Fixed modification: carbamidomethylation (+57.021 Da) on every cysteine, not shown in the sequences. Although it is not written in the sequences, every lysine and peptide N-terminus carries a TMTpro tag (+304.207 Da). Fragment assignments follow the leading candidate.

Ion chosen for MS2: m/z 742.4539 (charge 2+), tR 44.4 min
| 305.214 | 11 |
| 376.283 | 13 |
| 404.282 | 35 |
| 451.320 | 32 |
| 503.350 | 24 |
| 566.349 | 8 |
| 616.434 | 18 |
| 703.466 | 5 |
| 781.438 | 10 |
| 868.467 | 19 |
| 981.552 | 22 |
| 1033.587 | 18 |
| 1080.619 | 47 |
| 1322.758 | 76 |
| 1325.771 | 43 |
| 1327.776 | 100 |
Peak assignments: 451.320 = y1 | 566.349 = y2 | 781.438 = y4 | 868.467 = y5 | 981.552 = y6 | 1080.619 = y7 | 404.282 = b1 | 503.350 = b2 | 616.434 = b3 | 703.466 = b4 | 1033.587 = b7 | 376.283 = a1 | 305.214 = tag ion
Top hit: VVLSSQDK
Posterior probability: 99%
Mods: only the fixed ones
Precursor mass error: +2.0 ppm
Matched intensity: 54%
Backbone bonds with an ion: 6 of 7
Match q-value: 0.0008

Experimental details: Biological source: Homo sapiens. Sample conditions: run type: fraction series; extract: whole proteome (no phospho-enrichment); tmt channels: vehicle (DMSO) or ALK inhibitor (AL1), monoculture or coculture with fibroblasts, 4 replicates each; fraction: 18. Proteins were digested with trypsin. The peptides were measured on Q Exactive.